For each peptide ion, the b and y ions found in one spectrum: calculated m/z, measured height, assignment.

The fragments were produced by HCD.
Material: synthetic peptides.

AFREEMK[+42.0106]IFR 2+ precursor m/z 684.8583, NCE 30
175.119	100	y1
219.113	10	b2
322.187	9	y2
375.214	11	b3
435.271	30	y3
467.726	17	b7²⁺
633.299	16	b5
736.417	61	y5
865.460	43	y6
934.445	39	b7
994.503	76	y7
1047.529	54	b8
1194.598	64	b9

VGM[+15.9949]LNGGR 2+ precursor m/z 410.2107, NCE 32
157.097	21	b2
175.119	12	y1
232.140	4	y2
289.162	31	y3
304.133	19	b3
332.166	10	y6²⁺
403.205	77	y4
516.289	100	y5
663.324	15	y6
720.346	61	y7

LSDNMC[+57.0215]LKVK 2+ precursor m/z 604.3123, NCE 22
147.113	47	y1
201.123	21	b2
246.181	30	y2
316.150	33	b3
446.741	34	y7²⁺
504.254	79	y8²⁺
547.770	100	y9²⁺
561.234	16	b5
647.391	15	y5
778.431	21	y6
892.474	23	y7
1007.501	48	y8
1061.512	54	b9

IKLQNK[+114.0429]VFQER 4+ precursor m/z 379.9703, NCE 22
175.119	9	y1
216.614	2	y3²⁺
242.186	9	b2
280.508	14	b6³⁺
290.148	14	y4²⁺
299.190	2	b5²⁺
304.162	39	y2
313.531	6	b7³⁺
339.682	5	y5²⁺
355.270	2	b3
362.554	3	b8³⁺
405.240	3	b9³⁺
420.259	21	b6²⁺
425.898	2	y9³⁺
432.220	80	y3
460.751	10	y6²⁺
468.597	49	y10³⁺
469.793	11	b7²⁺
483.329	3	b4
517.773	8	y7²⁺
543.327	3	b8²⁺
579.289	100	y4
597.372	3	b5
638.344	1	y9²⁺
678.357	17	y5
839.510	2	b6
938.578	1	b7

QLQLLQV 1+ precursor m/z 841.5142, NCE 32
242.150	73	b2
246.145	14	y2
359.229	5	y3
370.208	100	b3
483.293	69	b4
596.377	24	b5
600.372	5	y5
724.435	5	b6

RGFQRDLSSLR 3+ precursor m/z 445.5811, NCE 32
175.119	84	y1
214.130	5	b2
231.637	3	y4²⁺
288.203	9	y2
323.183	14	b5²⁺
361.198	31	b3
375.235	23	y3
380.696	48	b6²⁺
423.743	4	y7²⁺
437.238	7	b7²⁺
462.267	83	y4
480.754	18	b8²⁺
487.773	4	y8²⁺
489.257	21	b4
524.270	54	b9²⁺
561.307	16	y9²⁺
575.351	51	y5
580.812	25	b10²⁺
589.817	100	y10²⁺
690.378	34	y6

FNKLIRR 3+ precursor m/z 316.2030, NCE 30
166.114	1	y2²⁺
175.119	46	y1
222.656	3	y3²⁺
262.119	2	b2
279.198	14	y4²⁺
331.220	3	y2
343.245	50	y5²⁺
400.267	100	y6²⁺
444.304	8	y3
557.388	9	y4

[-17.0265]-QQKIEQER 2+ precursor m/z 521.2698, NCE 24
175.119	18	y1
240.098	11	b2
304.162	8	y2
368.193	11	b3
401.725	31	y6²⁺
432.220	30	y3
481.277	51	b4
561.263	100	y4
610.320	13	b5
674.347	49	y5
802.442	6	y6
867.421	9	b7

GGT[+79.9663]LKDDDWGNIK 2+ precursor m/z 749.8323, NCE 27
147.113	29	y1
260.197	16	y2
296.064	17	b3
374.240	7	y3
409.148	7	b4
431.261	16	y4
537.243	6	b5
545.762	20	y9²⁺
563.216	3	b10²⁺
602.304	70	y10²⁺
617.341	100	y5
620.238	7	b11²⁺
652.270	6	b6
676.780	5	b12²⁺
732.367	26	y6
767.297	7	b7
847.394	17	y7
882.324	50	b8
962.421	75	y8
1068.403	6	b9
1090.516	66	y9
1125.425	8	b10
1203.600	15	y10
1239.468	18	b11
1352.552	13	b12